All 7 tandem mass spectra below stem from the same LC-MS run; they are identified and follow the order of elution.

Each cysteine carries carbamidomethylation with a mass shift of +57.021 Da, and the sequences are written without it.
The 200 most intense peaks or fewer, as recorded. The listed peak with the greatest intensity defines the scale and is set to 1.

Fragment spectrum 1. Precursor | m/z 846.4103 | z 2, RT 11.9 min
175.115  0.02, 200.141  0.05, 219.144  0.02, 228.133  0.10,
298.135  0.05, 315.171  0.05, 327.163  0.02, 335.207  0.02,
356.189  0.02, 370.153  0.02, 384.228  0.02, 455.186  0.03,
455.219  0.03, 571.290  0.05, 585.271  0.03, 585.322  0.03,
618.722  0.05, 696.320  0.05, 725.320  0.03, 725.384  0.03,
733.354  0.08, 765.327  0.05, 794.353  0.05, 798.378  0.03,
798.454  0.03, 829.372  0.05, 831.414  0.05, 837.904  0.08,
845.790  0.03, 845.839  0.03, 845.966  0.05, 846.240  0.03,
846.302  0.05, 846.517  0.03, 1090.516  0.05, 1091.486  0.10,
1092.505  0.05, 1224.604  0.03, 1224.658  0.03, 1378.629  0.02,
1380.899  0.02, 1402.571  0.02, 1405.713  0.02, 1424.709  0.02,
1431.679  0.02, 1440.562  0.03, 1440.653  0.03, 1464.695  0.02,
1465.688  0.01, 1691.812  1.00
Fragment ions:
  1091.486 y9
  1464.695 y13
  228.133 b2 +NL
  315.171 b3 +S
  831.414 b8
  298.135 b3-NH3
  455.219 b5-H2O
  1224.604 b11-H2O
  1440.653 b13-H2O
  200.141 a2
  837.904 prec-NH3^2
  1691.812 prec
  1465.688 y13 M+1
Plausible peptides:
1. NLSTGKTETFYDTSK: 0.90

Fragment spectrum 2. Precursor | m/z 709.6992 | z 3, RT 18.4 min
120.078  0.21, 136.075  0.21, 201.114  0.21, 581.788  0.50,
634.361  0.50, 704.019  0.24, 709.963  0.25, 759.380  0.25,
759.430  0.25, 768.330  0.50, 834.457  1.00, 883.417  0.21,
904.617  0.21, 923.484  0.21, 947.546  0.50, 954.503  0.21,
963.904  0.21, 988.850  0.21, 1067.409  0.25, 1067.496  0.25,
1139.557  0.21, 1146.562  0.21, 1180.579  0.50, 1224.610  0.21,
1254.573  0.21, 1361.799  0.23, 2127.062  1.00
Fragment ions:
  834.457 y7
  947.546 y8 +L
  768.330 b8
  1067.496 b11 +TPT
  1180.579 b12 +L
  581.788 b12-H2O^2
  704.019 prec-NH3^3
  136.075 immonium Y
Plausible peptides:
1. GSENSHGVTPTLLEAAYKPR: 0.90

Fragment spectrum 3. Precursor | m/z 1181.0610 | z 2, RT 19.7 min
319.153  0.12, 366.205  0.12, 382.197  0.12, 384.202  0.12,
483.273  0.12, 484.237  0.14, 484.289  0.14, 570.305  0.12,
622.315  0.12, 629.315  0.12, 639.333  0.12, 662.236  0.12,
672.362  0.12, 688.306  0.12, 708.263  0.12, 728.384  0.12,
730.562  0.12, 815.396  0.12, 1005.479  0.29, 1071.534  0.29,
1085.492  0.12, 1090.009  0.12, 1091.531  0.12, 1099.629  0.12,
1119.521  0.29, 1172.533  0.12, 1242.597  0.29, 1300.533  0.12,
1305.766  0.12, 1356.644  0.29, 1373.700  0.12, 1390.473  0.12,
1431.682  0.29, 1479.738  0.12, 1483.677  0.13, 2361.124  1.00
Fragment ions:
  728.384 y6
  1242.597 y11
  1356.644 y12 +N
  384.202 b3 +FVH
  483.273 b4 +V
  570.305 b5 +S
  1005.479 b9
  1119.521 b10 +N
  1431.682 b13 +PQS
  639.333 b6-H2O
  1091.531 a10
  1172.533 prec-NH3^2
  2361.124 prec
Plausible peptides:
1. FVHVSSYNANPQSDSVFYATK: 0.90

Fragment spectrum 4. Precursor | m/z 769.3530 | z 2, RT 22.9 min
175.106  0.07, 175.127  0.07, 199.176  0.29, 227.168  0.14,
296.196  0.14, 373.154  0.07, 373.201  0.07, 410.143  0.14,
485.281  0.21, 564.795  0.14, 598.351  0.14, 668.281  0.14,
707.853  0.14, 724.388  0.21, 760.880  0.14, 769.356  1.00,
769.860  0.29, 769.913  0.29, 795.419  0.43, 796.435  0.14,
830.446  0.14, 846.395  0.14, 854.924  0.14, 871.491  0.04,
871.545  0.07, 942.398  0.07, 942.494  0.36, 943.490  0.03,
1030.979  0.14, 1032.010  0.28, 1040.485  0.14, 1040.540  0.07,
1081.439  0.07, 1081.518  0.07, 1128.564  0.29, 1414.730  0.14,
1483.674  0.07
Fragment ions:
  724.388 y6
  795.419 y7 +A
  942.494 y8 +F
  1128.564 y9 +W
  564.795 y9^2
  410.143 b3 +MYD
  769.356 prec^2
  769.860 prec^2 M+1
  943.490 y8 M+1
Plausible peptides:
1. MYDWFAGHQNLR: 0.90

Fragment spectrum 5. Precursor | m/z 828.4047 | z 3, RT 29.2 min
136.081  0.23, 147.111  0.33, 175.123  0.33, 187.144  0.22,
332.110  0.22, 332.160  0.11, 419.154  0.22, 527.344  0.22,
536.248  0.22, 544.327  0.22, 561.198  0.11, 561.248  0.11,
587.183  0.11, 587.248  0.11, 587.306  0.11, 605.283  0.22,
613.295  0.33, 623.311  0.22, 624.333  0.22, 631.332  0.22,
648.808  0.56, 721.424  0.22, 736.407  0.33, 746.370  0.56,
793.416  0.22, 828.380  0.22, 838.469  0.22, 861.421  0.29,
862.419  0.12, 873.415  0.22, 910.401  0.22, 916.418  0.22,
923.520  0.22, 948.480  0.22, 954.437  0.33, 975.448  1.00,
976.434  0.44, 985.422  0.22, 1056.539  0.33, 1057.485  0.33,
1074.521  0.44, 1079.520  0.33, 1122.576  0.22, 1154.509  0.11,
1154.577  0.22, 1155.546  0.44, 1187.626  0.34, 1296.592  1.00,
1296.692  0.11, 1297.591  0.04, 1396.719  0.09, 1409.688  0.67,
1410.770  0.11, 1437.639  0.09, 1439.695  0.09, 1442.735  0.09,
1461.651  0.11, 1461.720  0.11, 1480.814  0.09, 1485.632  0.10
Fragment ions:
  544.327 y5
  746.370 y7 +DS
  861.421 y8 +D
  975.448 y9 +N
  1074.521 y10 +V
  1154.509 b11
  613.295 b12^2 +A
  1296.592 b13 +A
  648.808 b13^2
  1409.688 b14 +I
  1057.485 y10-NH3
  1154.577 y22-NH3^2
  332.110 SDE internal
  862.419 y8 M+1
  1297.591 b13 M+1
Plausible peptides:
1. ASLSDESLHDVAAIVNDDSGIAQR: 0.90

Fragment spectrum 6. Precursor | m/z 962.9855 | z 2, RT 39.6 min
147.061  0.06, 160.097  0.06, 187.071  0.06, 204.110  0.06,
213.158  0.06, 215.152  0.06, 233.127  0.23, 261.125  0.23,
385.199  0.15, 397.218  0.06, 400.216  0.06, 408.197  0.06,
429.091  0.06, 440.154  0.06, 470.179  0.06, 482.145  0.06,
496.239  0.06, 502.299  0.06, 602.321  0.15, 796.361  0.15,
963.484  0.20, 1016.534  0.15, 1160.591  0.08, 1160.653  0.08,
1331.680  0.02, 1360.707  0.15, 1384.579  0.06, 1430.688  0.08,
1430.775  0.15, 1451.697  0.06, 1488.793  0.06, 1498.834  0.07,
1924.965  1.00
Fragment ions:
  602.321 y5
  1016.534 y9
  1430.775 y13
  261.125 b2 +YP
  408.197 b3 +F
  796.361 b7
  1451.697 b13
  400.216 y3-NH3
  233.127 a2
Plausible peptides:
1. YPFSATEISDLVQGLER: 0.90

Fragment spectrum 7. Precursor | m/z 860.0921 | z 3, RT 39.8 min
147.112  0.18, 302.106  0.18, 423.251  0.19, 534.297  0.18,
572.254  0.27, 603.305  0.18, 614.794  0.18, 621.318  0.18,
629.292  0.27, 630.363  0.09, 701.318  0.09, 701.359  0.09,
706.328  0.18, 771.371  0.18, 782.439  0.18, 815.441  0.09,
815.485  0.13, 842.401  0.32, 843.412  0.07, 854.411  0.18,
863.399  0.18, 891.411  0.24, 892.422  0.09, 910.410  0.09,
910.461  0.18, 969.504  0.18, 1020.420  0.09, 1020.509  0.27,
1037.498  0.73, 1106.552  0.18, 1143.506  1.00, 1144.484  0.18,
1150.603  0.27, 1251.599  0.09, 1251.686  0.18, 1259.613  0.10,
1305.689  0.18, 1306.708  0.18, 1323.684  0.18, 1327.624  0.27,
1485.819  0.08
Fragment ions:
  147.112 y1 +K
  1037.498 y8
  1150.603 y9 +L
  842.401 b8
  1143.506 b11 +ADD
  572.254 b11^2
  1327.624 b13 +IA
  771.371 b15^2 +TL
  534.297 y4-H2O
  1020.509 y8-NH3
  706.328 b14-NH3^2
  854.411 prec-NH3^3
Plausible peptides:
1. AADERDALADDIATLQDEIEYIK: 0.90

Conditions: Recorded for this sample: organism: Schwanniomyces etchellsii; strain: CECT 11406; material: yeast cells. Protein digestion was performed with trypsin. Data acquired on TripleTOF 6600+.